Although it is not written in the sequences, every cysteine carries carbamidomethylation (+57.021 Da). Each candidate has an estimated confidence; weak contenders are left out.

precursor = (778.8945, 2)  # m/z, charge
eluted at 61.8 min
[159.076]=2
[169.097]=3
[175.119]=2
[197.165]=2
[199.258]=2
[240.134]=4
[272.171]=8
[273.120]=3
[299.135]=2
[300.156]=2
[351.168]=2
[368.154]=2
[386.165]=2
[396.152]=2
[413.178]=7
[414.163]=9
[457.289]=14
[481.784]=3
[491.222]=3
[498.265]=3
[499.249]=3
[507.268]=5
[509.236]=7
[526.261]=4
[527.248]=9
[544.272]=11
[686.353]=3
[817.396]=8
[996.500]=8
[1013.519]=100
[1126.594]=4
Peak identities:
y9	1013.519
y4	457.289
b6	544.272
b6-NH3	527.248
b5-NH3	414.163
y9-NH3	996.500
y7	817.396
y2	272.171
b5-H2O	413.178
y9^2	507.268
y10	1126.594
b6-H2O	526.261
y9-H2O^2	498.265
internal TGN	273.120
y6	686.353
b4-H2O	299.135
y1	175.119
b2	159.076
Best candidate: TGTGNLPVMNDGKPR
ID confidence: confident
Precursor error: -2.1 ppm
Share of listed intensity explained: 84%
Bond coverage: 8 of 14
Protein: Porin D (oprD, P32722)
Residues: 103-117
Observed mass: 1555.774 Da
Order not fixed by the main ion series: T1-G2, T3-N5, P7-V8, N10-D11, G12-K13

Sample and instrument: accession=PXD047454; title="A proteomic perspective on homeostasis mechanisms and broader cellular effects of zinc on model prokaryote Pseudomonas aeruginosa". Source organism: Pseudomonas aeruginosa PAO1. Sample details: material: cells; medium: M9 minimal medium; time: 16 h (mid-log phase). The protein sample was treated with trypsin for digestion. These spectra were measured on Q Exactive.